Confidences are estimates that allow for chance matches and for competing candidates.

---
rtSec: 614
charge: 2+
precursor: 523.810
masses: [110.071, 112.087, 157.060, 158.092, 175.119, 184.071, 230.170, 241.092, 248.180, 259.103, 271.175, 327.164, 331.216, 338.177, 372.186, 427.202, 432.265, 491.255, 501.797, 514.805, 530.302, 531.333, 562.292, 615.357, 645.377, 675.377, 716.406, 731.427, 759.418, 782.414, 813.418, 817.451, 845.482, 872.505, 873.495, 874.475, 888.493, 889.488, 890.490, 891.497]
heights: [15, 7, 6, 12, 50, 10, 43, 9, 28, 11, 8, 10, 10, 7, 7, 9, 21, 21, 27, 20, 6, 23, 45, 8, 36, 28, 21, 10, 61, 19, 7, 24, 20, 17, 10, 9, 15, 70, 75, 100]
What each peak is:
m/z 759.418: b5
m/z 175.119: y1
m/z 230.170: whole tag
m/z 645.377: b4
m/z 531.333: b3
m/z 432.265: b2
m/z 716.406: y6
m/z 514.805: prec-H2O^2
m/z 872.505: b6
m/z 158.092: y1-NH3
m/z 331.216: b1
m/z 731.427: a5
m/z 271.175: y2-NH3
m/z 615.357: y5
m/z 112.087: immonium R-NH3
Best match: (tmt)-TTVNNLR
Estimated probability: 99%
Modifications: a TMT 6/10/11-plex tag on the N-terminus
Calculated monoisotopic mass: 1045.6083 Da
Intensity explained: 37%
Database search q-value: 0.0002
Taxon: Chaetomium thermophilum
Order taken from the database: none

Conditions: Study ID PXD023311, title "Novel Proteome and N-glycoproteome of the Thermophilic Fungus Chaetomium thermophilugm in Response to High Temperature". The material is from Thermochaetoides thermophila. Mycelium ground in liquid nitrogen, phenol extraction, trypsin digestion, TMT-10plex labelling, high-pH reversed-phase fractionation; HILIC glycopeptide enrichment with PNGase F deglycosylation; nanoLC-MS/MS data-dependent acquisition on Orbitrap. The protease here was trypsin. Measured on Q Exactive Plus (HCD).